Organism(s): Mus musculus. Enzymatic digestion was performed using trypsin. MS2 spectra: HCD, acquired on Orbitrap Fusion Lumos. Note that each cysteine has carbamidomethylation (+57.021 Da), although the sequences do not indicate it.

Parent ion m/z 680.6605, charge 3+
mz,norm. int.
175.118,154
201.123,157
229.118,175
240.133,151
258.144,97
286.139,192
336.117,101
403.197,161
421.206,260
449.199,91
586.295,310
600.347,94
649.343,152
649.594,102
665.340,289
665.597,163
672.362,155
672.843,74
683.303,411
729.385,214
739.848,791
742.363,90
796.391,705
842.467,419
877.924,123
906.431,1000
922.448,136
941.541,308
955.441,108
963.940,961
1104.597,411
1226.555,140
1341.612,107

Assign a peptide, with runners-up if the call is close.
IDGYIISYREEDQPADR, probability 99%

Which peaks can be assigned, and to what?
175.118 = y1+ | 201.123 = a2+ | 229.118 = b2+ | 258.144 = a3+ | 286.139 = b3+ | 336.117 = int(DGY) | 421.206 = a4+ | 449.199 = b4+ | 586.295 = y5+ | 683.303 = y11++ | 739.848 = y12++ | 796.391 = y13++ | 877.924 = y14++ | 906.431 = y15++ | 955.441 = y16-NH3++ | 963.940 = y16++